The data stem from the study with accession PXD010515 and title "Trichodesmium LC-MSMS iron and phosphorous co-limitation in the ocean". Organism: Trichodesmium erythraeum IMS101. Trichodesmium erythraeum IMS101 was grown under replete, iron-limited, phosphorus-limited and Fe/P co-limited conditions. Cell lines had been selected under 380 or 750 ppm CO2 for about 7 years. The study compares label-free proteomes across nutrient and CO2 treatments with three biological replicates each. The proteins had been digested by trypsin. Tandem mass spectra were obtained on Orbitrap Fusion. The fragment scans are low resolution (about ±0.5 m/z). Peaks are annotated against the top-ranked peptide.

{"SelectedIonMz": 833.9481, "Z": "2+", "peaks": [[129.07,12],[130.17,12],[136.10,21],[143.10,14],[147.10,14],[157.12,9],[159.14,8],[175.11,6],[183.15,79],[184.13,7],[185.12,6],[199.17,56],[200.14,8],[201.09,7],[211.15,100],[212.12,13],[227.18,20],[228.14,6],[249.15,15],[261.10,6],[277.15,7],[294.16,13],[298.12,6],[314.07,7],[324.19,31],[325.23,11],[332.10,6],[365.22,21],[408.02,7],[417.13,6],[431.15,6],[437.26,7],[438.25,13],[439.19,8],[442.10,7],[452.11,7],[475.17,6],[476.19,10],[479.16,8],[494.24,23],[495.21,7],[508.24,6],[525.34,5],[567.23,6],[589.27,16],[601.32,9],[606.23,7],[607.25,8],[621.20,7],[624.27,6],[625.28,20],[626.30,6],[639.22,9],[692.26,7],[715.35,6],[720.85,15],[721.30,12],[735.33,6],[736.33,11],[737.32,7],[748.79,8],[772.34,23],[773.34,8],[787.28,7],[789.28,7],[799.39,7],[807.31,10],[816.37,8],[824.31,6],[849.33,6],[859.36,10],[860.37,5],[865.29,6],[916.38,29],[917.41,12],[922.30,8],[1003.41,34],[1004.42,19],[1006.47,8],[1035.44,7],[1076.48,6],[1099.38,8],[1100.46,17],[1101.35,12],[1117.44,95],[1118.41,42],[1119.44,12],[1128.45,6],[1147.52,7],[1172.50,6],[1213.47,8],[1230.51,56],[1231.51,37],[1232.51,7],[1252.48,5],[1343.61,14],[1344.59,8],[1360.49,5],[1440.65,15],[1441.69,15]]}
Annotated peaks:
- 129.07: y1-H2O
- 147.10: y1
- 199.17: a2
- 227.18: b2
- 277.15: y2-NH3
- 294.16: y2
- 324.19: b3
- 365.22: y3
- 437.26: b4
- 476.19: y4-H2O
- 494.24: y4
- 495.21: y4 13C
- 607.25: y5-H2O
- 625.28: y5
- 626.30: y5 13C
- 720.85: y13^2+
- 772.34: y6
- 773.34: y6 13C
- 859.36: y7
- 860.37: y7 13C
- 916.38: y8
- 917.41: y8 13C
- 1003.41: y9
- 1004.42: y9 13C
- 1099.38: y10-H2O
- 1100.46: y10-NH3
- 1101.35: y10-NH3 13C
- 1117.44: y10
- 1118.41: y10 13C
- 1213.47: y11-NH3
- 1230.51: y11
- 1231.51: y11 13C
- 1343.61: y12
- 1344.59: y12 13C
- 1440.65: y13
- 1441.69: y13 13C
Proposed peptides:
- IIPLINSGSFMEAFK | 99%
Monoisotopic mass: 1665.8800 Da
Mass error: +1.0 ppm
Explained intensity: 52%
Cleavages seen: 13 of 14
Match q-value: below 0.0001
Species: Trichodesmium erythraeum